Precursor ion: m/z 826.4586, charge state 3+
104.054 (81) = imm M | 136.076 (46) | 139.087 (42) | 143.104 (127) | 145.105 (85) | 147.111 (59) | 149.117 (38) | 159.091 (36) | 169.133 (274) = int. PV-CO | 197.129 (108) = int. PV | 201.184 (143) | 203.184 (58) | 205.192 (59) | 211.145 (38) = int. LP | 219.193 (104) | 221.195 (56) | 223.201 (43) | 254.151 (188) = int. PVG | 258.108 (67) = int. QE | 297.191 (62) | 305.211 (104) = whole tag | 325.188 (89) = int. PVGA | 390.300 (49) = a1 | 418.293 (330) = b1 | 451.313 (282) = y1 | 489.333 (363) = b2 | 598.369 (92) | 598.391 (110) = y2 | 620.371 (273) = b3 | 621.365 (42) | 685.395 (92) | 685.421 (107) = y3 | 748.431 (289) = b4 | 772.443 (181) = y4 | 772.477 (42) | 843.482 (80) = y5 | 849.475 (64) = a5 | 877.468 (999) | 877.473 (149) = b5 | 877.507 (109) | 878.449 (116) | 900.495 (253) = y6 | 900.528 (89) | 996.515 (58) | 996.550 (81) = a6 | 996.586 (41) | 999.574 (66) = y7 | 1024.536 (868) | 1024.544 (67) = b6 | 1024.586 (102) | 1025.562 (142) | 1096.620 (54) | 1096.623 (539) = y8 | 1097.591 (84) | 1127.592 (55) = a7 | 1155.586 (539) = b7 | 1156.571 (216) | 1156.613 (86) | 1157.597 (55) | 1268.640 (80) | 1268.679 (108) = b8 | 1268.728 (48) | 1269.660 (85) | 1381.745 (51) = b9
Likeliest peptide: [+304.2054]-LAMQEFMILPVGASSFK[+304.2054]
ID confidence: 0.99
Competing matches: nothing close
Modifications: an iTRAQ 8-plex tag on the N-terminus and an iTRAQ 8-plex tag on K17 | Molecular formula: C100[13C]14H185N25[15N]2O29S2 | Monoisotopic mass: 2476.3683 Da | Backbone bonds with an ion: 16 of 16 | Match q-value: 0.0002 | Species: Felis catus | Order taken from the database: none

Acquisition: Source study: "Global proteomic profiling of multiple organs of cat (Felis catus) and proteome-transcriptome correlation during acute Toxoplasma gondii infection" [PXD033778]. The origin of the sample is Felis catus. Sample details: time: 7 days post-infection. The proteins had been digested by trypsin. Instrument for these spectra: TripleTOF 5600.